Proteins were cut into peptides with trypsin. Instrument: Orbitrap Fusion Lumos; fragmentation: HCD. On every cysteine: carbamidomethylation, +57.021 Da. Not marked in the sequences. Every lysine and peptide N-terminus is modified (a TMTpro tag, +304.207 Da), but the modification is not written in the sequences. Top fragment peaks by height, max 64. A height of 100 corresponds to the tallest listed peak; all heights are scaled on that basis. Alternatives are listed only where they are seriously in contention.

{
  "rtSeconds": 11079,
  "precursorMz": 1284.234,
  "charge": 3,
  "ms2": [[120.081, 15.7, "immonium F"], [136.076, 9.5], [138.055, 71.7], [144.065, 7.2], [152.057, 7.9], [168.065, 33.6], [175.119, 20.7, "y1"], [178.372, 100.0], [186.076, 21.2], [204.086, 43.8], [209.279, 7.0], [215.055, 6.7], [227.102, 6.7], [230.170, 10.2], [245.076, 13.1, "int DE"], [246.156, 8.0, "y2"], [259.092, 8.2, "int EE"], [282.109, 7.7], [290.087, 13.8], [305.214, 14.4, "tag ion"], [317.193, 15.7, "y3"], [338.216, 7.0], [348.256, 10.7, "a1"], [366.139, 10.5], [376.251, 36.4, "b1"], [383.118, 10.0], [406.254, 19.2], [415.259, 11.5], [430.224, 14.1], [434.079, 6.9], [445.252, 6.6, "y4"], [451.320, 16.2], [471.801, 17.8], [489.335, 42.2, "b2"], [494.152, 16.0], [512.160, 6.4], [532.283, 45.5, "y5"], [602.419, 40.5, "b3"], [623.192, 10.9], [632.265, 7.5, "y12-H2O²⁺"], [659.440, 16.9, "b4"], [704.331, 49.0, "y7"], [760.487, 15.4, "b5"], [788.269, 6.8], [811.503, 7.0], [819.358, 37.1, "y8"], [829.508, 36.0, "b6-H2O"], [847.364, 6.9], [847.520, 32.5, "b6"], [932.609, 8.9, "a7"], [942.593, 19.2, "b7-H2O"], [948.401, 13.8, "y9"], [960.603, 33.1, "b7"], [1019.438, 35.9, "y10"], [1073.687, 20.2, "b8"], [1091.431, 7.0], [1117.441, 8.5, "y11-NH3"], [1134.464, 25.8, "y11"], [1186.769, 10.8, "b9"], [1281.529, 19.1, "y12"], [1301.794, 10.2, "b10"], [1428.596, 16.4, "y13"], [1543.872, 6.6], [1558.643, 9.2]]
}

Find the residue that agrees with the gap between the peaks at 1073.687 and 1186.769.
Observed difference: 113.082. Matching residue: leucine or isoleucine (L/I). Residue mass: 113.084.

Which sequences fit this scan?
ALLGTSLLLDGVES[Phospho]ES[Phospho]DEEFFDAEDGDSQAAR
Posterior probability: 99%

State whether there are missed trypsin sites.
No missed cleavages.

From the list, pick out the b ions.
b1, b2, b3, b4, b5, b6, b7, b8, b9 and b10.

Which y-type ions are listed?
y1, y2, y3, y4, y5, y7, y8, y9, y10, y11, y12 and y13.